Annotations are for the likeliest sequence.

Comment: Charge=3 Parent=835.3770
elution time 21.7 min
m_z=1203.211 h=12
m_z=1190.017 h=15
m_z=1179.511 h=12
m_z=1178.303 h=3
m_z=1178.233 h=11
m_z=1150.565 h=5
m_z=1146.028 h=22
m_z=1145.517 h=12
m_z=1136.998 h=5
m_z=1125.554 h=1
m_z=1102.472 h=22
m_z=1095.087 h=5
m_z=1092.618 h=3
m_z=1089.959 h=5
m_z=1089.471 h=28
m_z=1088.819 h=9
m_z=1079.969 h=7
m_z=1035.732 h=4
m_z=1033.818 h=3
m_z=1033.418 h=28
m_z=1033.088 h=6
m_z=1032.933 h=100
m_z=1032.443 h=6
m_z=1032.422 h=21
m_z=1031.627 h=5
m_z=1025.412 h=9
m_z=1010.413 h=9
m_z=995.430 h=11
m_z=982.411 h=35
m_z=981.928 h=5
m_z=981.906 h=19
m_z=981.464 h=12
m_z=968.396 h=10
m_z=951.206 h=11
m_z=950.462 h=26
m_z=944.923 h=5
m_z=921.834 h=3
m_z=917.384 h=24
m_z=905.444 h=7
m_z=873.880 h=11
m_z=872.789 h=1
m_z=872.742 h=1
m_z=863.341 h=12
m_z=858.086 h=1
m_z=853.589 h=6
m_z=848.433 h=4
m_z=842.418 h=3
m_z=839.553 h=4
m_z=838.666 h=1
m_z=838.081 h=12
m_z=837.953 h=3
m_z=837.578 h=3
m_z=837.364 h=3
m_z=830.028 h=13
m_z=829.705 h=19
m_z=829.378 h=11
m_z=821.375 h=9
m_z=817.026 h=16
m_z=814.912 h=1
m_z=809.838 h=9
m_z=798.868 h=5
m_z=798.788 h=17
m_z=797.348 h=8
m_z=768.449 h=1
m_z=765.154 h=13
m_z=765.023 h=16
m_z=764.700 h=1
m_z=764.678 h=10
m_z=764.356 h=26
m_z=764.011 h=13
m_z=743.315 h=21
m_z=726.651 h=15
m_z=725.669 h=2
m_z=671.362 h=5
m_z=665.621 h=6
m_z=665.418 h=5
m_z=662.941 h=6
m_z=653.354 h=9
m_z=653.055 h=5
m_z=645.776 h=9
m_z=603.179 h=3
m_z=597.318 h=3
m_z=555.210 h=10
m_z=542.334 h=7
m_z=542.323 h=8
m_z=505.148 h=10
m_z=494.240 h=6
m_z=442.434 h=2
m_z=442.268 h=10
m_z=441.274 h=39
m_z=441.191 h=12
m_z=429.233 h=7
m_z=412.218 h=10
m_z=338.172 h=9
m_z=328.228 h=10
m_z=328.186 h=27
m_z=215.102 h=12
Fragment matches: -
Match: unknown
Measured neutral mass: 2503.109 Da

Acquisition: Species in the dataset: Pichia kudriavzevii and Pichia kluyveri. The sample: material: cells from culture; treatment: mono-culture. The digest was prepared with trypsin. Mass spectrometer: timsTOF Pro.